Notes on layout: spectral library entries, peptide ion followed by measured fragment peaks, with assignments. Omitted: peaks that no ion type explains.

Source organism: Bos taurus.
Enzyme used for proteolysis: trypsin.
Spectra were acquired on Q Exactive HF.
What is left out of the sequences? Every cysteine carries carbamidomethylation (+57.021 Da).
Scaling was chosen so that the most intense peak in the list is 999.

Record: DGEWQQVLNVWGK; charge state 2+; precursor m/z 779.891
BEGIN PEAKS
159.092=999 <W immonium>
390.215=491 <y3>
204.135=432 <y2>
302.100=287 <b3>
129.103=186 <y1-H2O>
147.113=167 <y1>
173.057=144 <b2>
716.414=141 <y6>
315.144=134 <internal WQ>
603.330=100 <y5>
186.125=91 <y2-H2O>
130.087=91 <y1-NH3>
815.487=87 <y7>
327.205=87 <internal VLN>
926.523=86 <y8-NH3>
228.136=81 <internal QV>
1054.577=71 <y9-NH3>
489.286=64 <y4>
257.126=63 <internal QQ>
284.089=57 <b3-H2O>
488.180=37 <b4>
274.103=36 <a3>
187.072=33 <internal GE>
145.061=32 <a2>
943.538=32 <y8>
599.216=28 <b5-NH3>
1071.592=27 <y9>
286.157=25 <internal VW>
356.193=24 <internal QQV>
200.141=23 <internal QV-CO>
END PEAKS
Conf.: 0.99